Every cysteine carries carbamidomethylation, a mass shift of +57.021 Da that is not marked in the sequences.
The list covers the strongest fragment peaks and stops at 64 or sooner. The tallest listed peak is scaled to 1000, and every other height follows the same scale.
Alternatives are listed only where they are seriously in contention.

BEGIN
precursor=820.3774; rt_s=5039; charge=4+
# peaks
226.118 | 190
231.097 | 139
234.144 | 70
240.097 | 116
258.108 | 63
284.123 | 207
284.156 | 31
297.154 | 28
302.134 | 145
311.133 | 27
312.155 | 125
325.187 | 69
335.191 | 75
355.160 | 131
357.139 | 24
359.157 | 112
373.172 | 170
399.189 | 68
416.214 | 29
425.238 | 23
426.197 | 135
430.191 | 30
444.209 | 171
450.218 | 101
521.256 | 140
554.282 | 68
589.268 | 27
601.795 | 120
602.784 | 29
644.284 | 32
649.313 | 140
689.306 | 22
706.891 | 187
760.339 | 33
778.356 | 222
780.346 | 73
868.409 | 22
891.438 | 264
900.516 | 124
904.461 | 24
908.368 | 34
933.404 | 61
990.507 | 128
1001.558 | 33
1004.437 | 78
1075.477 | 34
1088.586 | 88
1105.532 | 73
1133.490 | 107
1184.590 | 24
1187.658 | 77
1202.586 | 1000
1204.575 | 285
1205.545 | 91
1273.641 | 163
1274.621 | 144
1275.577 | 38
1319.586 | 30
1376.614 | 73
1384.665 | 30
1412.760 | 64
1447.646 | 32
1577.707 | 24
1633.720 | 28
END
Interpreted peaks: 234.14 (y2) | 335.19 (y3) | 450.22 (y4) | 521.26 (y5) | 649.31 (y6) | 778.36 (y7) | 891.44 (y8) | 990.51 (y9) | 1105.53 (y10) | 1202.59 (y11) | 601.80 (y11^2+) | 302.13 (b3) | 373.17 (b4) | 444.21 (b5) | 1376.61 (b14) | 1447.65 (b15) | 760.34 (y7-H2O) | 1384.67 (y13-NH3) | 284.12 (b3-H2O) | 355.16 (b4-H2O) | 426.20 (b5-H2O) | 416.21 (a5) | 226.12 (internal-PQ) | 231.10 (internal-TE) | 240.10 (internal-EQ-H2O) | 258.11 (internal-EQ) | 297.15 (internal-APQ) | 312.16 (internal-PDV) | 359.16 (internal-TEQ) | 425.24 (internal-PDVL) | 430.19 (internal-ATEQ) | 554.28 (internal-PDVLE) | 589.27 (internal-PQPHE)
Hits:
* ATEAAPQPHEASGEAEATEQAPDVLEQADTSK: 75%
Precursor neutral mass: 3277.480 Da

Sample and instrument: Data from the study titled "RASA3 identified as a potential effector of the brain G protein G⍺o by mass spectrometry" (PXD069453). Species sampled: Mus musculus. Sample conditions: material: whole brain lysate immunoprecipitate; treatment: control IgG IP; extract: gel plug in-gel tryptic digest. Protein digestion was performed with trypsin. Mass spectrometer used: Q Exactive Plus.